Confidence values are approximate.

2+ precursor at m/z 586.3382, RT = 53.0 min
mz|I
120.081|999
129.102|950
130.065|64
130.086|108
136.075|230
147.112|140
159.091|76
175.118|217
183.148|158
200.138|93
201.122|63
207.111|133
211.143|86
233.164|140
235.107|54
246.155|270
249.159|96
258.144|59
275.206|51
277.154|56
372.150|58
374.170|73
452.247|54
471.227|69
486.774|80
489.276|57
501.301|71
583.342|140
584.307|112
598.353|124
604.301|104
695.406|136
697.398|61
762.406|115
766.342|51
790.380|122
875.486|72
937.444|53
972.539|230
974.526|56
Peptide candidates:
1) AKPLMELIEK - 90%
Calculated mass: 1170.6682 Da; Precursor mass error: -5.4 ppm; Backbone bonds with an ion: 4 of 9; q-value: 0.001; Source protein: Endothelin-converting enzyme 1 (Ece1, Q4PZA2); Protein's organism: Mus musculus; Observed mass: 1170.662 Da; Residues whose order the peaks leave open: A1-K2, M5-E9
Assigned peaks:
* 129.10 = y1-H2O
* 130.09 = y1-NH3
* 147.11 = y1
* 200.14 = b2
* 258.14 = y2-H2O
* 486.77 = y8²⁺
* 762.41 = y6
* 875.49 = y7
* 972.54 = y8
Apparently also in the isolation window: FSFWDKDAR, 2+, precursor 586.28. Ions: y1 175.12, b2 235.11, y2 246.16, y4 489.28, y5 604.30, y6 790.38, y7 937.44

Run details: Biological source: Mus musculus. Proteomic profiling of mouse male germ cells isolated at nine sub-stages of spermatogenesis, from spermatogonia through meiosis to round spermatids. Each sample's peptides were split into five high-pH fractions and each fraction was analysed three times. Experimental condition: material: male germ cells; fraction: fraction 3. Proteolytic enzyme: trypsin. Mass spectrometer: Q Exactive HF. Fragmentation method: HCD.